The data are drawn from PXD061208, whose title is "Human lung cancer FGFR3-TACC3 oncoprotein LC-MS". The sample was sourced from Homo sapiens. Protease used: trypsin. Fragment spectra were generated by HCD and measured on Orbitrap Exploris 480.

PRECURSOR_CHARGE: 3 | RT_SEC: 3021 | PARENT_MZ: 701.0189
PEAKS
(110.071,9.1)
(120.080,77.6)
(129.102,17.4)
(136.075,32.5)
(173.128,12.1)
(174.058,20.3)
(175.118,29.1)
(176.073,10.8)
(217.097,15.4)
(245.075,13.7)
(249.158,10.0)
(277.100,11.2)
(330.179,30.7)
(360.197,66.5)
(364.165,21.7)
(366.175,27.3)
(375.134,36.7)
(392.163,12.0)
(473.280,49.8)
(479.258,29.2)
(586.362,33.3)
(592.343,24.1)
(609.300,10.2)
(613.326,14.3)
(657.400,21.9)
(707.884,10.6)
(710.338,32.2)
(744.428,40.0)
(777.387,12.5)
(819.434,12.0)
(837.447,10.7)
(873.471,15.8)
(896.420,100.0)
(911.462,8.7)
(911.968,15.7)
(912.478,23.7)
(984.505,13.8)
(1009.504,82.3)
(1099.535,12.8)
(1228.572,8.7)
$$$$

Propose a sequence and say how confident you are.
DLHIISTGFDEESAILGAGR (99%)

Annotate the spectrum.
110.071 -> imm H, 120.080 -> imm F, 175.118 -> y_1, 245.075 -> int(DE), 360.197 -> y_4, 366.175 -> b_3, 473.280 -> y_5, 479.258 -> b_4, 586.362 -> y_6, 592.343 -> b_5, 657.400 -> y_7, 744.428 -> y_8, 819.434 -> b_8-H2O, 837.447 -> b_8, 873.471 -> y_9, 984.505 -> b_9, 1099.535 -> b_10, 1228.572 -> b_11

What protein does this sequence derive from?
E3 ubiquitin-protein ligase MYCBP2 (MYCBP2, O75592), residues 519 to 538.